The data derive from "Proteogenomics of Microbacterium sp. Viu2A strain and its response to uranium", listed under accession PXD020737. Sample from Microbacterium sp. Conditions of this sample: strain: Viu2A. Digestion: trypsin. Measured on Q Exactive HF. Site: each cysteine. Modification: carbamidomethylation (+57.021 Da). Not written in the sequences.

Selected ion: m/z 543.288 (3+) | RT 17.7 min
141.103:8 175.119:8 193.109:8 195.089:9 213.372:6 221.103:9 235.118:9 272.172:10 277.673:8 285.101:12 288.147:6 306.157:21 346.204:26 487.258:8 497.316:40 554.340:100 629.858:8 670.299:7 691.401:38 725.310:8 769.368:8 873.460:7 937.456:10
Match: APHM[Oxidation]TGGGIVHGPKPR
P(correct): 90%
Formula: C70H114N24O19S
Calculated monoisotopic mass: 1626.8413 Da
Bonds covered: 8 of 15
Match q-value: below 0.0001
Observed mass: 1626.842 Da
Order taken from the database: A1-P2, M4-G8, I9-V10, P13-K14
Assigned peaks:
141.103 8 a2
175.119 8 y1
193.109 8 unknown
195.089 9 int HG
213.372 6 unknown
221.103 9 unknown
235.118 9 int PH
272.172 10 y2
277.673 8 y5^2
285.101 12 int HM[Oxidation]
288.147 6 b3-H2O
306.157 21 b3
346.204 26 y6^2
487.258 8 y14^3
497.316 40 y4
554.340 100 y5
629.858 8 unknown
670.299 7 unknown
691.401 38 y6
725.310 8 b8
769.368 8 unknown
873.460 7 b10-CH4SO
937.456 10 b10